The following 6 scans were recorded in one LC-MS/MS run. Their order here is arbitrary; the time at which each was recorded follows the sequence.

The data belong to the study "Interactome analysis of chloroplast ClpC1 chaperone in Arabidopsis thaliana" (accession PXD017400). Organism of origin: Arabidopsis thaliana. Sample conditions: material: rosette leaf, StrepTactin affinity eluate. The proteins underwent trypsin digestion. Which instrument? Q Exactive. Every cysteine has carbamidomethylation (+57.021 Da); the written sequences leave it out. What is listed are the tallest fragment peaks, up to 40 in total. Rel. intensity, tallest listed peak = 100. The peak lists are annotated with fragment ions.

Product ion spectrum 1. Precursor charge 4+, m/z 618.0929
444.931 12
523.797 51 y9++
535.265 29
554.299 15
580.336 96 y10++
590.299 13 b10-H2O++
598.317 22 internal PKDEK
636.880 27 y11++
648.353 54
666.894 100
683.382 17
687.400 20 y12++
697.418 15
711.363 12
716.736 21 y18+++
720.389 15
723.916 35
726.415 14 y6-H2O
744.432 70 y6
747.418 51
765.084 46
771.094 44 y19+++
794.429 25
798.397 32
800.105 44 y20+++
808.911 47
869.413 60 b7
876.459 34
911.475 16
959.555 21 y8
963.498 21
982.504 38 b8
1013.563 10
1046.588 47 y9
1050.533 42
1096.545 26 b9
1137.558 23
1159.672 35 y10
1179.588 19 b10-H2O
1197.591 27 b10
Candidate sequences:
- ASYLRYDLNTIISSKPKDEKK [secure]
Eluted at 26.6 min

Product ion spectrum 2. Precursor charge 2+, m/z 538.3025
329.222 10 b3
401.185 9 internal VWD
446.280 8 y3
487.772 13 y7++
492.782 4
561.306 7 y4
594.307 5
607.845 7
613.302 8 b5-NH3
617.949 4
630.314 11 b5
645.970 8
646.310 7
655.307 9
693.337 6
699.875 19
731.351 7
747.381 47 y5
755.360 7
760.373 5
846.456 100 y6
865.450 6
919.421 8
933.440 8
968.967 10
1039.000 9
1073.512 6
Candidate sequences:
- TKVWDLWK [secure]
Eluted at 31.2 min

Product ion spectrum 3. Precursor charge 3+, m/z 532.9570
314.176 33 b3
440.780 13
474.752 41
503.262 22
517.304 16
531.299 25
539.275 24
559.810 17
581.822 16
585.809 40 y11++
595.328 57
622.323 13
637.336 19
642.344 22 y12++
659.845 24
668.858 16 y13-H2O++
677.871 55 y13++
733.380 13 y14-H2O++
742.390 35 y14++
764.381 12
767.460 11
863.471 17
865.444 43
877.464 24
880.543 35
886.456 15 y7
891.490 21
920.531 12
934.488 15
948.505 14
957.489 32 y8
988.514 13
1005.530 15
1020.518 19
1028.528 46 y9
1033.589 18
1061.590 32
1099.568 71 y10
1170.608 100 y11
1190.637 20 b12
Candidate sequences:
- IEALAAAAREHGLQF [secure]
Eluted at 32.4 min

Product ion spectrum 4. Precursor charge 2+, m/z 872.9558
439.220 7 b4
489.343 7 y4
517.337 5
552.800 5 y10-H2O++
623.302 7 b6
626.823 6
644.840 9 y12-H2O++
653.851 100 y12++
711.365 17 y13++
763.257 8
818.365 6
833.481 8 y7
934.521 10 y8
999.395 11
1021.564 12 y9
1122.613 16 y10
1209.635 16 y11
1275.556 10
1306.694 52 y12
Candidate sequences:
- (-17.03)-QVIDPSTSTSQEIKTK [secure]
Eluted at 24.5 min

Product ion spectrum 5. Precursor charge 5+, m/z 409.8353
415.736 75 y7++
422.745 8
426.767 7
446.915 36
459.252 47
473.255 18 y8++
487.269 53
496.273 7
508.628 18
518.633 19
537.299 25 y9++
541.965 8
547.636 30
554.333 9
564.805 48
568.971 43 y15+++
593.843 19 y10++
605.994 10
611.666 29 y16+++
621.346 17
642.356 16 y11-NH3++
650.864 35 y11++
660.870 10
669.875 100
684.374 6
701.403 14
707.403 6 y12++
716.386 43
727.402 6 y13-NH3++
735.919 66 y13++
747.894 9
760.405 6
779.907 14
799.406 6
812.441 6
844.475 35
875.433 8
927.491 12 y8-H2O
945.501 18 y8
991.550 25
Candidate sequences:
- VLKSM(+15.99)GINLKDARVEVEK [secure]
Eluted at 21.8 min

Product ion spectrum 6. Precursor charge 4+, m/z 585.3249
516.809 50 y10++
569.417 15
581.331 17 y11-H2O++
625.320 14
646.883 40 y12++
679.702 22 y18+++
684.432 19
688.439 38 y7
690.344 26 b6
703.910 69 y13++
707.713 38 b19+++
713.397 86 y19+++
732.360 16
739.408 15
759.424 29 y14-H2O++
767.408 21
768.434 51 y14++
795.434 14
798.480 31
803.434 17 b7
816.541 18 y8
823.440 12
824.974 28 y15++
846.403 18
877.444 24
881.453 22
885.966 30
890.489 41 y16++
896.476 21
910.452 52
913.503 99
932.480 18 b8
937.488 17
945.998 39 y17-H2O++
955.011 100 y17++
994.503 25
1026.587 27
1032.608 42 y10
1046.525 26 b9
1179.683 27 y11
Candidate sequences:
- TVTKEMLENLFSEKGKVVSAK [secure]
Eluted at 31.2 min